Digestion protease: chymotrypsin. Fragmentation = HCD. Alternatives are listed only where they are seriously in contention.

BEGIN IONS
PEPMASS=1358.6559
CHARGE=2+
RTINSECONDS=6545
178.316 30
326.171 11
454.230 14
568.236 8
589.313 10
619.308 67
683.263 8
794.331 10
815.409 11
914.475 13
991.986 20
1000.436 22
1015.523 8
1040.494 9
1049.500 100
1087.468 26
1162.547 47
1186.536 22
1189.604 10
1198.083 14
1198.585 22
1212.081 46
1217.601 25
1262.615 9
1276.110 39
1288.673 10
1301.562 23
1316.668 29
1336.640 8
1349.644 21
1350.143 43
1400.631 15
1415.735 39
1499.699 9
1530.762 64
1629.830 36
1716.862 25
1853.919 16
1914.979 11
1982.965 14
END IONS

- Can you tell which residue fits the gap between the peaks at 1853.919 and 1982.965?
  The gap equals 129.046 and corresponds to glutamate (E), which has a residue mass of 129.043.

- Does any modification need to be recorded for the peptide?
  No modification to report.

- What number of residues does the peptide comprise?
  24 residues in total.

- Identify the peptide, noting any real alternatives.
  MISRTPEVTCVVVDVSHEDPEVQF (confidence 0.99)

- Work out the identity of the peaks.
  326.171 = internal PEV | 454.230 = internal PEVQ | 589.313 = b_5 | 619.308 = y_5 | 815.409 = b_7 | 914.475 = b_8 | 991.986 = b_18^2 | 1000.436 = y_8 | 1015.523 = b_9 | 1040.494 = b_19-H2O^2 | 1049.500 = b_19^2 | 1087.468 = y_9 | 1162.547 = b_21^2 | 1186.536 = y_10 | 1189.604 = a_11 | 1212.081 = b_22^2 | 1217.601 = b_11 | 1276.110 = b_23^2 | 1288.673 = a_12 | 1301.562 = y_11 | 1316.668 = b_12 | 1349.644 = precursor-H2O^2 | 1350.143 = precursor-NH3^2 | 1400.631 = y_12 | 1415.735 = b_13 | 1499.699 = y_13 | 1530.762 = b_14 | 1629.830 = b_15 | 1716.862 = b_16 | 1853.919 = b_17 | 1982.965 = b_18

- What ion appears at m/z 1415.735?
  Identity of m/z 1415.735: b_13 - the first 13 residues (MISRTPEVTCVVV), charge 1+.

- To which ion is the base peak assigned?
  m/z 1049.500: b_19^2, the first 19 residues (MISRTPEVTCVVVDVSHED), charge 2+.